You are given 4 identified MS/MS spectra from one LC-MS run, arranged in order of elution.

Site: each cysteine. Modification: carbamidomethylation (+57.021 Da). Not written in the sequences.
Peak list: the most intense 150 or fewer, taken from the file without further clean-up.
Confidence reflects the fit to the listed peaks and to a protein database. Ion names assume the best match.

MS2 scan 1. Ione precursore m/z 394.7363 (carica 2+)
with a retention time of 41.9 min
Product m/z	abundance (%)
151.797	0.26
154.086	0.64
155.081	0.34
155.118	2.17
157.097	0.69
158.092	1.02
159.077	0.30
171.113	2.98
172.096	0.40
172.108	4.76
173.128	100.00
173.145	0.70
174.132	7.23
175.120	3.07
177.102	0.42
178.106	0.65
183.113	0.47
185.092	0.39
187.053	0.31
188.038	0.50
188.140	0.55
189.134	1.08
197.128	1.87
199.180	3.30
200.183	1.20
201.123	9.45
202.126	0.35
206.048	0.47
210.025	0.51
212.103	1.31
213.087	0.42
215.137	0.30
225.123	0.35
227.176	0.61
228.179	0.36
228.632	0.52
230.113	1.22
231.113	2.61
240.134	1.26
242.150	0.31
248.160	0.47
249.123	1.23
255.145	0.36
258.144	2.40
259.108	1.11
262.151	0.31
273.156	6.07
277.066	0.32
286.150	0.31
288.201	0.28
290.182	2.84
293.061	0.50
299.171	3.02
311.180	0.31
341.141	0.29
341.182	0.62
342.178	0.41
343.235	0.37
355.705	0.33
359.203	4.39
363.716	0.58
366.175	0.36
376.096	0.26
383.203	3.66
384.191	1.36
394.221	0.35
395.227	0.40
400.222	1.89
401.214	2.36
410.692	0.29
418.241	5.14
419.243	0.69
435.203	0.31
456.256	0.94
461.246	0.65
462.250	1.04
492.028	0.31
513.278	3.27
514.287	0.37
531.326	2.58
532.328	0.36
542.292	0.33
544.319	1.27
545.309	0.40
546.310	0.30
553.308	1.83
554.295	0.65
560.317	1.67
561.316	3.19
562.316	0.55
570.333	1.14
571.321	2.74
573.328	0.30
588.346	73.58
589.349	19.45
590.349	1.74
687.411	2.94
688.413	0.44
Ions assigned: 157.10: int(VG), 171.11: int(GL), 172.11: y1-NH3, 173.13: a2, 174.13: a2 iso1, 183.11: b2-H2O, 189.13: y1, 201.12: b2, 202.13: b2 iso1, 212.10: int(QT-H2O), 230.11: int(QT), 240.13: b3-H2O, 242.15: int(LQ), 258.14: b3, 273.16: y2-NH3, 290.18: y2, 299.17: int(GLQ), 400.22: int(GLQT), 401.21: y3-NH3, 418.24: y3, 419.24: y3 iso1, 531.33: y4, 532.33: y4 iso1, 570.33: y5-H2O, 571.32: y5-NH3, 588.35: y5, 589.35: y5 iso1, 590.35: y5 iso2, 687.41: y6, 688.41: y6 iso1
Suggested sequence: TVGLQTR(me)
P(correct): 90%
Other contenders: -

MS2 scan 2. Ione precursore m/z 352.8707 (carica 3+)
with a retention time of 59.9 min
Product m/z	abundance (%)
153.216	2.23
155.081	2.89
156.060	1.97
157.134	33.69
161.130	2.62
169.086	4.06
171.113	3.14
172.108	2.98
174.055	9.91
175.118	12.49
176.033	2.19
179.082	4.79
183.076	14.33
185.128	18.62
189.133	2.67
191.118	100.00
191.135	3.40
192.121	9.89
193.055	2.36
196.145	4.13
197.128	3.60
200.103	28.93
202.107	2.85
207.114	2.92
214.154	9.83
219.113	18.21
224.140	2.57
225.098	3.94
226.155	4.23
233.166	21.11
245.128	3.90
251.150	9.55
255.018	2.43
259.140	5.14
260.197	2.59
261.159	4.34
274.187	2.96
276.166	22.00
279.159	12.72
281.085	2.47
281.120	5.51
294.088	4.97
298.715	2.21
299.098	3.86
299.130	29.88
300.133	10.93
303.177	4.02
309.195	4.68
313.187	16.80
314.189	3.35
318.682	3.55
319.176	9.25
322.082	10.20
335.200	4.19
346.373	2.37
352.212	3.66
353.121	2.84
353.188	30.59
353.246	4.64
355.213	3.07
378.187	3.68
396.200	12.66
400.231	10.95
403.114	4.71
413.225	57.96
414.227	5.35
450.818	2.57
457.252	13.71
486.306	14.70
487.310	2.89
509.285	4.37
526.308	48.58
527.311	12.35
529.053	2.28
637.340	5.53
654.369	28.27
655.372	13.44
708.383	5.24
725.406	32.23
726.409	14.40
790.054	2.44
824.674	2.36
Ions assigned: 157.13: int(LA-CO), 172.11: y1-NH3, 185.13: int(LA), 189.13: y1, 191.12: a2, 192.12: a2 iso1, 200.10: int(AQ), 207.11: y3(2+), 219.11: b2, 225.10: int(HS), 233.17: int(FL-CO), 251.15: int(IH), 259.14: y2-NH3, 261.16: int(FL), 276.17: y2, 313.19: int(LAQ), 314.19: int(LAQ) iso1, 318.68: y5-H2O(2+), 319.18: y5-NH3(2+), 396.20: y3-NH3, 413.23: y3, 414.23: y3 iso1, 509.29: y4-NH3, 526.31: y4, 527.31: y4 iso1, 637.34: y5-NH3, 654.37: y5, 655.37: y5 iso1, 708.38: y6-NH3, 725.41: y6, 726.41: y6 iso1
Suggested sequence: AFLAQIHSR(me)
P(correct): 90%
Other contenders: -

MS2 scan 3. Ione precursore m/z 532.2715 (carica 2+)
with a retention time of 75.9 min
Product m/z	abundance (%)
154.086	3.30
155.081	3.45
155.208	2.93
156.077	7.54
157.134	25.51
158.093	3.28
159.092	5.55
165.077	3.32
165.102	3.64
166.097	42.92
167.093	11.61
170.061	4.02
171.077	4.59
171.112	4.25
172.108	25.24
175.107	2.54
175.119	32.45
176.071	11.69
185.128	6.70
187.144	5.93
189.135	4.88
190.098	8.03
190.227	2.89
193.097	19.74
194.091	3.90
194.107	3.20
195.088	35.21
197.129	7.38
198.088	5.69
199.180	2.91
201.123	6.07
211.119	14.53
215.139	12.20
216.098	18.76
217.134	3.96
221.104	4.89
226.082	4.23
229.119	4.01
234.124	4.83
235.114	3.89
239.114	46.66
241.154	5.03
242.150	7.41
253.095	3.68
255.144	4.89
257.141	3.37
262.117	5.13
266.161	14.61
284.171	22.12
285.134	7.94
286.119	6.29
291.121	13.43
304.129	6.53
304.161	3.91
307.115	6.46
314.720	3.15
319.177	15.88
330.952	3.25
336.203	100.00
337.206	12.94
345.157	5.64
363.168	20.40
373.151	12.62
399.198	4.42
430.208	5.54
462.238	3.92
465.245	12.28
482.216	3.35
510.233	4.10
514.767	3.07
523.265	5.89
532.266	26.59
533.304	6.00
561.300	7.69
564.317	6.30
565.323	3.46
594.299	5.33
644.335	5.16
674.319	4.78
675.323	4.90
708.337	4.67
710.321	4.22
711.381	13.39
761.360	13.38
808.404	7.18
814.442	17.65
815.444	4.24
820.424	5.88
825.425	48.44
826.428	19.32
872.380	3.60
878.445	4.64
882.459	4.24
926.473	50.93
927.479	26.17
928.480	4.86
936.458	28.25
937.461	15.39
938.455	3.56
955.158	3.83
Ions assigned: 172.11: y1-NH3, 189.14: y1, 211.12: a2, 221.10: b2-H2O, 239.11: b2, 319.18: y2-NH3, 336.20: y2, 337.21: y2 iso1, 345.16: int(TNF-H2O), 363.17: int(TNF), 462.24: int(TNFV), 465.25: y3, 482.22: b4-H2O, 523.27: precursor-H2O(2+), 532.27: precursor(2+), 564.32: y4, 565.32: y4 iso1, 710.32: b6-H2O, 711.38: y5, 808.40: y6-NH3, 825.43: y6, 826.43: y6 iso1, 926.47: y7, 927.48: y7 iso1, 928.48: y7 iso2
Suggested sequence: HTNFVEFR(me)
P(correct): 85%
Other contenders: -

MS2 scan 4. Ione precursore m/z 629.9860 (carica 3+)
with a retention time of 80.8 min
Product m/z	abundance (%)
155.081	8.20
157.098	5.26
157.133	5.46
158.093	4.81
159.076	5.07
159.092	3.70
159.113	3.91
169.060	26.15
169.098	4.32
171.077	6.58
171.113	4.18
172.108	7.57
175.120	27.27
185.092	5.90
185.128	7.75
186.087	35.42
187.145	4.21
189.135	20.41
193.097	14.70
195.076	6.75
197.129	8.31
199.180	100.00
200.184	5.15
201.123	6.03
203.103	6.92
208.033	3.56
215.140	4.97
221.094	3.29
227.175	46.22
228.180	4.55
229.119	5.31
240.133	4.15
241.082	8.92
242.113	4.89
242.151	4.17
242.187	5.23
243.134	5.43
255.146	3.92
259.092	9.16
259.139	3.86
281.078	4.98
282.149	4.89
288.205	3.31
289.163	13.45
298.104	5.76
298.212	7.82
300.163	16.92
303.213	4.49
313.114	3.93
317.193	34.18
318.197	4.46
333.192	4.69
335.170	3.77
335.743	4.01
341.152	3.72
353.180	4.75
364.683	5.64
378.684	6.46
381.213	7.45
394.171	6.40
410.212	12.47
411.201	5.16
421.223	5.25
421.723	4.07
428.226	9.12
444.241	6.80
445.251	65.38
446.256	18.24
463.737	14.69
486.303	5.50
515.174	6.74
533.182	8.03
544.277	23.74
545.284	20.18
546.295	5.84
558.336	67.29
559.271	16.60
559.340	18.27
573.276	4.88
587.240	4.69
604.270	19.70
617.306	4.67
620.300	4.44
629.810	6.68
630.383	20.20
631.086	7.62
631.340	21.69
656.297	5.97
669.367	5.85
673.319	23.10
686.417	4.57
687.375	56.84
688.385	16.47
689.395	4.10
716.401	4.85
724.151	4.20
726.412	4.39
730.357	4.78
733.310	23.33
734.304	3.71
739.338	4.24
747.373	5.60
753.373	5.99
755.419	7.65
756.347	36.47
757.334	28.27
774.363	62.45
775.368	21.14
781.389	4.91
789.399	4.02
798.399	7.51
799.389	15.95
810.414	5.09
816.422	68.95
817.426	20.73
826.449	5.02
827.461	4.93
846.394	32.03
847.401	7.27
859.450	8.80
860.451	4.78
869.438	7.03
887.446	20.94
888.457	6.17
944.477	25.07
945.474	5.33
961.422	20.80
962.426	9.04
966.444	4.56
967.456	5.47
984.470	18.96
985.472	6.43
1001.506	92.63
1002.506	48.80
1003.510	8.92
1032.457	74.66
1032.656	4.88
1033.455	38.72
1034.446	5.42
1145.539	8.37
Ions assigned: 158.09: int(GQ-CO), 171.11: int(IG), 172.11: y1-NH3, 186.09: int(GQ), 187.15: int(TI-CO), 189.14: y1, 197.13: int(TI-H2O), 201.12: int(LS), 215.14: int(TI), 241.08: int(EE-H2O), 242.15: int(IQ), 242.19: b2, 243.13: int(EI), 259.09: int(EE), 300.16: y2-NH3, 317.19: y2, 318.20: y2 iso1, 428.23: y3-NH3, 444.24: b4, 445.25: y3, 446.26: y3 iso1, 463.74: b9-H2O(2+), 558.34: y4, 559.27: b5, 559.34: y4 iso1, 669.37: y5-H2O, 673.32: b6, 687.38: y5, 756.35: b7-H2O, 757.33: b7-NH3, 774.36: b7, 775.37: b7 iso1, 799.39: y6-NH3, 816.42: y6, 817.43: y6 iso1, 859.45: a8, 860.45: a8 iso1, 869.44: b8-H2O, 887.45: b8, 888.46: b8 iso1, 944.48: b9, 945.47: b9 iso1, 984.47: y8-NH3, 985.47: y8-NH3 iso1, 1001.51: y8, 1002.51: y8 iso1, 1003.51: y8 iso2
Suggested sequence: KLSDDNTIGQEEIQQR(me)
P(correct): 90%
Other contenders: -

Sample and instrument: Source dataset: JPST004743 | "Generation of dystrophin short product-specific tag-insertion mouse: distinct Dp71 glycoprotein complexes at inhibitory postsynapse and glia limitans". Organism(s): Mus musculus. Protein digestion was performed with trypsin. The spectra come from Q Exactive, and fragmentation was by HCD.